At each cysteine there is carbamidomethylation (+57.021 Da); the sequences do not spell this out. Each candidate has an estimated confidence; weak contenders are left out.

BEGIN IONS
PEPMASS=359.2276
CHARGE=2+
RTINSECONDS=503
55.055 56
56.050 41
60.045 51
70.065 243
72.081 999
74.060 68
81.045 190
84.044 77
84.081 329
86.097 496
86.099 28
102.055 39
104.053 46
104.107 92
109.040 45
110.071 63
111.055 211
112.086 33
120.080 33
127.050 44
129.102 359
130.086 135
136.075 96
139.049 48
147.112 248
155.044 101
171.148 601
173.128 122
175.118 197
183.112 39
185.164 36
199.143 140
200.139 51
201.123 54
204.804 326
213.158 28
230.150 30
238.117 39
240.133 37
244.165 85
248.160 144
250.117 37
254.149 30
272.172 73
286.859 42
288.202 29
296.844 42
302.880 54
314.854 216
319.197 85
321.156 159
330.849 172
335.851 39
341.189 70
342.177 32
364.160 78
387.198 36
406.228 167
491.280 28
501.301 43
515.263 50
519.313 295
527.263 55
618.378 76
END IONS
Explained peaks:
| m/z | ion |
|---|---|
| 60.045 | imm S |
| 72.081 | imm V |
| 74.060 | imm T |
| 84.081 | imm K-17 |
| 86.097 | imm L/I |
| 129.102 | y1-18 |
| 130.086 | y1-17 |
| 147.112 | y1 |
| 171.148 | a2 |
| 173.128 | IS-28 internal |
| 183.112 | IS-18 internal |
| 185.164 | VI-28 internal |
| 199.143 | b2 |
| 201.123 | IS internal |
| 213.158 | VI internal |
| 230.150 | y2-18 |
| 248.160 | y2 |
| 319.197 | y3 |
| 406.228 | y4 |
| 501.301 | y5-18 |
| 519.313 | y5 |
| 618.378 | y6 |
Suggested sequence: VVISATK
Posterior probability: 99%
Mods: none
Formula: C32H60N8O10
Calculated monoisotopic mass: 716.4432 Da
Cleavages seen: 6 of 6
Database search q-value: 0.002
Protein's organism: Mus musculus
Order not shown by the fragments: none

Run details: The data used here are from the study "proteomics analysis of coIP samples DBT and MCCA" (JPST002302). The sample comes from Mus musculus. Recorded for this sample: genotype: wild type; treatment: anti-DBT antibody pull-down. The digestion used trypsin. Spectra were acquired by HCD fragmentation; the instrument was Q Exactive.